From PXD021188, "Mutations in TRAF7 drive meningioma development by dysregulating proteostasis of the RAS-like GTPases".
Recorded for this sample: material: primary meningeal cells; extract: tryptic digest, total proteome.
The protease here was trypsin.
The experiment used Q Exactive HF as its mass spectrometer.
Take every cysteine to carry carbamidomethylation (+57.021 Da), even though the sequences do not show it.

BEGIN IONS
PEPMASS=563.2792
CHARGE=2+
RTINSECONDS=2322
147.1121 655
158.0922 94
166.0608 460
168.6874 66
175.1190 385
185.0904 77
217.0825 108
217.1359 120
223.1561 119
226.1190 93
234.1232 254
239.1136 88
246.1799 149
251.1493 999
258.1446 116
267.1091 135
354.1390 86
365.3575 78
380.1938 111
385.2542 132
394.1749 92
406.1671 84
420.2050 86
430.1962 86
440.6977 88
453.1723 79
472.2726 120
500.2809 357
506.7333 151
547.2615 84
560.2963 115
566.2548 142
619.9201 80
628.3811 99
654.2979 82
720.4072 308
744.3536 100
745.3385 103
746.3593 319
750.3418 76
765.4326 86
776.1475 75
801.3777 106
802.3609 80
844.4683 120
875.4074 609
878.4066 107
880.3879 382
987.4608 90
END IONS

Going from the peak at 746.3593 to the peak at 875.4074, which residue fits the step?
The gap is 129.0481, which matches glutamate (E), residue mass 129.0426.

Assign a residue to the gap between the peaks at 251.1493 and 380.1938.
The difference is 129.0445, which corresponds to glutamate (E), residue mass 129.0426.

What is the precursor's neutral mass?
1124.544 Da, obtained as 2 × (m/z − 1.00728).

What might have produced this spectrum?
IHEADINADK - almost certain

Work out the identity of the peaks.
147.1121 y1 +K, 560.2963 y5, 746.3593 y7 +AD, 875.4074 y8 +E, 506.7333 y9++ +H, 251.1493 b2 +IH, 380.1938 b3 +E, 566.2548 b5 +AD, 430.1962 y4-NH3, 223.1561 a2, 453.1723 int(HEAD)

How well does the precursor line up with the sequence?
Calculated m/z: 563.2804; error: -2.1 ppm.

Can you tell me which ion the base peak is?
Ion: b2. m/z: 251.1493. Corresponds to the first 2 residues (IH), charge 1+.

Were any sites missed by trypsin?
Zero.